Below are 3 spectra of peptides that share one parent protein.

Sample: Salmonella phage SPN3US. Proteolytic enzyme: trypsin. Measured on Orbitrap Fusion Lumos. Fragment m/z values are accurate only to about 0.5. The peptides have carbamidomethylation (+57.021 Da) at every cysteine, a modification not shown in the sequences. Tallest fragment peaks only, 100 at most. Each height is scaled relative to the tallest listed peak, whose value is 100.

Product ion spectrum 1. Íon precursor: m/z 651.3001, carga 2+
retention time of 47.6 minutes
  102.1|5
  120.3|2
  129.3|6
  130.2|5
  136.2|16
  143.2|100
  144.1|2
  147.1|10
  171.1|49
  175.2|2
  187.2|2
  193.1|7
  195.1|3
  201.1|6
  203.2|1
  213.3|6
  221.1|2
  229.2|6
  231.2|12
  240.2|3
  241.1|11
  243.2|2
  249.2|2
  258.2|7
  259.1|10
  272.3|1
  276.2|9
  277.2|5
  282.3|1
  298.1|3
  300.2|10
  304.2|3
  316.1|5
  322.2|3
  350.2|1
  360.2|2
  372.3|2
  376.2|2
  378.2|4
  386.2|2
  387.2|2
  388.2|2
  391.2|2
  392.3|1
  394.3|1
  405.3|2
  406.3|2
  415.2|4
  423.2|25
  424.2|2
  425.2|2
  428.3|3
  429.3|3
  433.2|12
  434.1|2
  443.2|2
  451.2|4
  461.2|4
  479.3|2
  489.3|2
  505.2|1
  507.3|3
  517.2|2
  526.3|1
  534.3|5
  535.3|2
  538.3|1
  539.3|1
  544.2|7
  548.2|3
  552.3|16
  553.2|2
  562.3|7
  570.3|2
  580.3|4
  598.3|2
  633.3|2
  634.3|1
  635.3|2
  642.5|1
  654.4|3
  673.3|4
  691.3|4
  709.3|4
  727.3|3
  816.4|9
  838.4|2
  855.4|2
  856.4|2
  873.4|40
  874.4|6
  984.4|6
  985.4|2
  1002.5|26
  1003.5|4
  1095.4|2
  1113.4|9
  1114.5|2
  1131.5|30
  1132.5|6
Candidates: {"AVEEGYTEFEK": "99%"}
Fragment ions: 147.1 -> y(1), 276.2 -> y(2), 423.2 -> y(3), 552.3 -> y(4), 816.4 -> y(6), 873.4 -> y(7), 1002.5 -> y(8), 1131.5 -> y(9), 171.1 -> b(2), 300.2 -> b(3), 258.2 -> y(2)-H2O, 259.1 -> y(2)-NH3, 406.3 -> y(3)-NH3, 534.3 -> y(4)-H2O, 635.3 -> y(5)-H2O, 855.4 -> y(7)-H2O, 984.4 -> y(8)-H2O, 1113.4 -> y(9)-H2O, 143.2 -> a(2), 136.2 -> imm(Y), 424.2 -> y(3) M+1, 553.2 -> y(4) M+1, 874.4 -> y(7) M+1, 1003.5 -> y(8) M+1, 1132.5 -> y(9) M+1

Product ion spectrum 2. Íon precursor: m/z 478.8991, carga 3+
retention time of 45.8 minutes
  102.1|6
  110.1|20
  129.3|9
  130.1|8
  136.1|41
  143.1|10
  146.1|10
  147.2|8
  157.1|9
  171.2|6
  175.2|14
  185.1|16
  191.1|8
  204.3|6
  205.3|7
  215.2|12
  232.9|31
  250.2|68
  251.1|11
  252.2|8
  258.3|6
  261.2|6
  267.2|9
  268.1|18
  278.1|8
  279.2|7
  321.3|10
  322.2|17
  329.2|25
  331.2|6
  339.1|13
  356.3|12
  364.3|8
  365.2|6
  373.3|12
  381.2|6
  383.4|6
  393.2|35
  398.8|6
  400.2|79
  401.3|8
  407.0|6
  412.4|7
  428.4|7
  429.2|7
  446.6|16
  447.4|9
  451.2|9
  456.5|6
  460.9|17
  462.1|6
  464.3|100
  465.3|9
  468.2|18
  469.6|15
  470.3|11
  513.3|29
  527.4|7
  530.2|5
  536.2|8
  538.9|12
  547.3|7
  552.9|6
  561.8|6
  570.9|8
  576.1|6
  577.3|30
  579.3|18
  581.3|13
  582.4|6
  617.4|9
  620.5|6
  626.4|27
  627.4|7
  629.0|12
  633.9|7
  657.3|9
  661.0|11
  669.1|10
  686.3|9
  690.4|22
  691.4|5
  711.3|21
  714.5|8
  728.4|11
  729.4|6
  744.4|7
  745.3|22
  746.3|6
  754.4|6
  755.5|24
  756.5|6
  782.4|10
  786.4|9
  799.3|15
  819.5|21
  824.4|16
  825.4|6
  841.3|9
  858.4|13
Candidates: {"NYSNHELIAAM(ox)R": "99%"}
Fragment ions: 175.2 -> y(1), 322.2 -> y(2), 393.2 -> y(3), 464.3 -> y(4), 232.9 -> y(4)²⁺, 577.3 -> y(5), 690.4 -> y(6), 819.5 -> y(7), 579.3 -> y(10)²⁺, 661.0 -> y(11)²⁺, 278.1 -> b(2), 745.3 -> b(6), 373.3 -> b(6)²⁺, 858.4 -> b(7), 261.2 -> b(2)-NH3, 250.2 -> a(2), 451.2 -> a(4), 110.1 -> imm(H), 136.1 -> imm(Y), 465.3 -> y(4) M+1, 691.4 -> y(6) M+1, 746.3 -> b(6) M+1

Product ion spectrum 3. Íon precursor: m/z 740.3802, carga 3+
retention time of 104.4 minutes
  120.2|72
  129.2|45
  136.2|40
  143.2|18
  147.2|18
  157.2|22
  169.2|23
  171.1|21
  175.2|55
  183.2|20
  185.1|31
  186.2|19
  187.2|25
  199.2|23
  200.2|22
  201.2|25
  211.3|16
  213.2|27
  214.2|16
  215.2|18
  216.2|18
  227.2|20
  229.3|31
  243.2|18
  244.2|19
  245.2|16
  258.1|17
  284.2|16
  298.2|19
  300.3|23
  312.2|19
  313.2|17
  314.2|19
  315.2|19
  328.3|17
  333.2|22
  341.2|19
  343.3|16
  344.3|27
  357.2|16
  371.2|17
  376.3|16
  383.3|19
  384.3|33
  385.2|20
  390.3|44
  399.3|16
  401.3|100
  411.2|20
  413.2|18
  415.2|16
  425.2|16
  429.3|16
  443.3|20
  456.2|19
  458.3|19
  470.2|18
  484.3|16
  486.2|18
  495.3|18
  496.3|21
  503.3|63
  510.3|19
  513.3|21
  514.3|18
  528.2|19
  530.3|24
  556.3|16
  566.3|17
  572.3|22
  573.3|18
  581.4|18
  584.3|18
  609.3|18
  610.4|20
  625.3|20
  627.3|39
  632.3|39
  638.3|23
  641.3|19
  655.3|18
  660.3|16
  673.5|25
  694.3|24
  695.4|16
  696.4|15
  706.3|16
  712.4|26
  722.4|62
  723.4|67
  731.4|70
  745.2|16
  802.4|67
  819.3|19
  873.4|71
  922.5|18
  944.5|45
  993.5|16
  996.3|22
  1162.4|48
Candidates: {"IGFNASTGALDDLAAAVELGGEK": "99%"}
Fragment ions: 147.2 -> y(1), 333.2 -> y(3), 390.3 -> y(4), 503.3 -> y(5), 632.3 -> y(6), 731.4 -> y(7), 802.4 -> y(8), 873.4 -> y(9), 944.5 -> y(10), 171.1 -> b(2), 819.3 -> b(9), 1162.4 -> b(12), 638.3 -> b(13)²⁺, 258.1 -> y(2)-H2O, 315.2 -> y(3)-H2O, 415.2 -> b(4)-NH3, 572.3 -> b(6)-H2O, 486.2 -> b(5)-NH3 or y(5)-NH3, 120.2 -> imm(F)

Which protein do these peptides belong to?
Uncharacterized protein (SPN3US_0031, G5DEC4).

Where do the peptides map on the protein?
IGFNASTGALDDLAAAVELGGEK (22-44), NYSNHELIAAMR (285-296), AVEEGYTEFEK (512-522).

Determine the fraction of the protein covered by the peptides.
46 of 566 amino acid residues (8%).